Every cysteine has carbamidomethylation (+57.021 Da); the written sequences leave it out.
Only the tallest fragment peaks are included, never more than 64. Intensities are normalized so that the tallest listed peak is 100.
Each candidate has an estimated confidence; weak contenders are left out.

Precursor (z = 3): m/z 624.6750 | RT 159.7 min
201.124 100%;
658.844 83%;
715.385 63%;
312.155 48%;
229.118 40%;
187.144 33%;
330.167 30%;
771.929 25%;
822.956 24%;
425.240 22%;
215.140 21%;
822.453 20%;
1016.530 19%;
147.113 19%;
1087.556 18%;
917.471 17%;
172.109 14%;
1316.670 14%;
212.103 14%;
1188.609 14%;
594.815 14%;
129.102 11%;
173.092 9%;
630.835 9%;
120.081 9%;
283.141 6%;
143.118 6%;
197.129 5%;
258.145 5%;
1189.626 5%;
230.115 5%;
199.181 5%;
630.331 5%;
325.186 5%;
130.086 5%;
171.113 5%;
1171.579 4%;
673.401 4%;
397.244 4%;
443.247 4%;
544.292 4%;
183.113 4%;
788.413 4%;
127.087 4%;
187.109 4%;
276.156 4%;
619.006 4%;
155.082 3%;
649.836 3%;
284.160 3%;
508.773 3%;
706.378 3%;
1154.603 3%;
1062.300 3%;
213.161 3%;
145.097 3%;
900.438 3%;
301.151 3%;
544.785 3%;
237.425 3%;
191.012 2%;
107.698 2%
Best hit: DLTLLGATAVEDRLQEK [high, 99%]
Modifications: none | Precursor mass error: +1.7 ppm | Matched intensity: 86% | Protein: Phospholipid-transporting ATPase IH (ATP11A, P98196) | Residues: 652-668 | Organism: Homo sapiens | Measured neutral mass: 1871.003 Da
Identified fragments:
  147.113 y1
  276.156 y2
  673.401 y5
  917.471 y7
  1016.530 y8
  508.773 y8++
  544.292 y9++
  1188.609 y10
  594.815 y10++
  630.331 y11++
  1316.670 y12
  658.844 y12++
  715.385 y13++
  771.929 y14++
  822.453 y15++
  229.118 b2
  330.167 b3
  443.247 b4
  129.102 y1-H2O
  130.086 y1-NH3
  258.145 y2-H2O
  900.438 y7-NH3
  1171.579 y10-NH3
  649.836 y12-H2O++
  706.378 y13-H2O++
  312.155 b3-H2O
  425.240 b4-H2O
  201.124 a2
  619.006 precursor-NH3+++
  143.118 internal LG-CO
  145.097 internal AT-CO
  155.082 internal AT-H2O
  171.113 internal LG
  173.092 internal AT
  187.144 internal LT-CO
  197.129 internal LT-H2O
  212.103 internal GAT-H2O
  215.140 internal LT
  230.115 internal GAT
  301.151 internal GATA
  822.956 y15++ 13C

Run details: The specimen is from Homo sapiens. The sample: method: Q Exactive, LC-MS/MS. Enzyme: trypsin. Fragment ions were generated by HCD.